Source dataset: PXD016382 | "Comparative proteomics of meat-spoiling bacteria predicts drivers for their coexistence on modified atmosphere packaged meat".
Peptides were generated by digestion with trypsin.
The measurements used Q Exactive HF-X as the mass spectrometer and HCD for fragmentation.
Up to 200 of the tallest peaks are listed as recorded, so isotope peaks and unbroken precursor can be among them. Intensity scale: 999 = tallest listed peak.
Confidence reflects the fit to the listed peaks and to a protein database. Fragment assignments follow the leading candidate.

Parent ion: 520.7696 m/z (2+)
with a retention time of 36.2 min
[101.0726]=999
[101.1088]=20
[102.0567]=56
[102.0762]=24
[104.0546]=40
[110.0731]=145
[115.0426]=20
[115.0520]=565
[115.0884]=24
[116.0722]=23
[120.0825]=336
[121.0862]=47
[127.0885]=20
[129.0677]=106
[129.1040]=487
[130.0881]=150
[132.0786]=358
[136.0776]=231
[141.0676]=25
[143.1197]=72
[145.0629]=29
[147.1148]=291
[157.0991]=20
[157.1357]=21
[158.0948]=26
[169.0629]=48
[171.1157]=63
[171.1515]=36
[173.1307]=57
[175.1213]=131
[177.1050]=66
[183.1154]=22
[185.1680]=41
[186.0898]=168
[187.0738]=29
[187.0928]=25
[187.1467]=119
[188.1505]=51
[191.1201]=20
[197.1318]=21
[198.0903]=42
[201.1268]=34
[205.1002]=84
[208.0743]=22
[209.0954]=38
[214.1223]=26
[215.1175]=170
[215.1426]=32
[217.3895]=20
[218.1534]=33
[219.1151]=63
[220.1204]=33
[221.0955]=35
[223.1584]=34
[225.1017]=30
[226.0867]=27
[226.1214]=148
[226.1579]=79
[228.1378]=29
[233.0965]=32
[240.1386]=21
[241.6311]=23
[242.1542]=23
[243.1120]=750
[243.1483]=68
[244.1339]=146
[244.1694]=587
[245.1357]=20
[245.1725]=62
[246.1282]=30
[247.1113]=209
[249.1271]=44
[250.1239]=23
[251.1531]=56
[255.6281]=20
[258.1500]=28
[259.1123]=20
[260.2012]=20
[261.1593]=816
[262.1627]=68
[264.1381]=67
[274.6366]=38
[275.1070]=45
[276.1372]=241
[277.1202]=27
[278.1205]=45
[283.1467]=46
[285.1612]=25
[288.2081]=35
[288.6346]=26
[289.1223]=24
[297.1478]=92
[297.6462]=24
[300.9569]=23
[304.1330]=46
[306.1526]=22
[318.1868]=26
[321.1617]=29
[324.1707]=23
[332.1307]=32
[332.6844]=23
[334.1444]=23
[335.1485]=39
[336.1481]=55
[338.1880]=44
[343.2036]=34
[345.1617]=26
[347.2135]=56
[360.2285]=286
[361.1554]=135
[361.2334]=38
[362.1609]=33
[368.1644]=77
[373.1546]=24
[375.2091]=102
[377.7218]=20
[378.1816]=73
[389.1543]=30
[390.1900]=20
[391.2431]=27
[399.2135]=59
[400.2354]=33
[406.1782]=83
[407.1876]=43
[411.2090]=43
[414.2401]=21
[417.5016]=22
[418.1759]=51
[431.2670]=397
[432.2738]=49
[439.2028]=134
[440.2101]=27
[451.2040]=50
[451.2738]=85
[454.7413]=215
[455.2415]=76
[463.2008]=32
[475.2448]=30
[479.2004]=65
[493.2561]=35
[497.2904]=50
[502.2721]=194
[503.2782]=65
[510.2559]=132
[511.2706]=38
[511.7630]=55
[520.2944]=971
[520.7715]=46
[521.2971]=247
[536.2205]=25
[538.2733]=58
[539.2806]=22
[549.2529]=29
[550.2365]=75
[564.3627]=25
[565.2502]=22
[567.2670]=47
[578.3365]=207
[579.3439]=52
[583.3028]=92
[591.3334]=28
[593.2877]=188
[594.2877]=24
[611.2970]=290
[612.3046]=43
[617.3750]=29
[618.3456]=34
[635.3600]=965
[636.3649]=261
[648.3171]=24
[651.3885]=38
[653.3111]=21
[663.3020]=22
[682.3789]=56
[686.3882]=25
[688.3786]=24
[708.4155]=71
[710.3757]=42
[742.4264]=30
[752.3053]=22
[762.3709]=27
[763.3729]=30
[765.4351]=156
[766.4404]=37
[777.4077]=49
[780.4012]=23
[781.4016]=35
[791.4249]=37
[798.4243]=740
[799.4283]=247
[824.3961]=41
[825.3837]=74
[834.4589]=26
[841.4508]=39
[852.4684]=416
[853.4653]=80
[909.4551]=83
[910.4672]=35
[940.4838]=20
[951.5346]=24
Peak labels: y_1 (147.1148) | y_2 (261.1593) | y_3 (360.2285) | y_4 (431.2670) | y_5 (578.3365) | y_6 (635.3600) | y_6++ (318.1868) | y_7 (798.4243) | b_2 (115.0520) | b_3 (243.1120) | b_4 (406.1782) | b_5 (463.2008) | y_1-H2O (129.1040) | y_1-NH3 (130.0881) | y_2-H2O (243.1483) | y_2-NH3 (244.1339) | y_3-NH3 (343.2036) | y_4-NH3 (414.2401) | y_7-NH3 (781.4016) | y_8-NH3 (909.4551) | b_3-H2O (225.1017) | b_3-NH3 (226.0867) | b_4-NH3 (389.1543) | b_7-H2O (663.3020) | b_8-H2O (762.3709) | a_3 (215.1175) | a_4 (378.1816) | precursor-H2O++ (511.7630) | precursor++ (520.7715) | int(AV-CO) (143.1197) | int(GQ-CO) (158.0948) | int(AV) (171.1157) | int(GF-CO) (177.1050) | int(GQ) (186.0898) | int(FA-CO) (191.1201) | int(GF) (205.1002) | int(VN) (214.1223) | int(FA) (219.1151) | int(YG) (221.0955) | int(GFA) (276.1372) | int(AVN) (285.1612) | int(YGF) (368.1644) | int(GFAV) (375.2091) | int(YGFA) (439.2028) | immonium Q (101.0726) | immonium K (101.1088) | immonium F (120.0825) | immonium Y (136.0776) | immonium Q 13C (102.0762) | immonium F 13C (121.0862) | int(GQ) 13C (187.0928) | y_2-NH3 13C (245.1357) | y_2 13C (262.1627) | y_3 13C (361.2334) | y_4 13C (432.2738) | int(YGFA) 13C (440.2101) | y_5 13C (579.3439) | y_6 13C (636.3649) | y_7 13C (799.4283)
Candidates: {"GGQYGFAVNK": "99%"}
Modified residues: none
Backbone bonds with an ion: 8 of 9
Observed mass: 1039.525 Da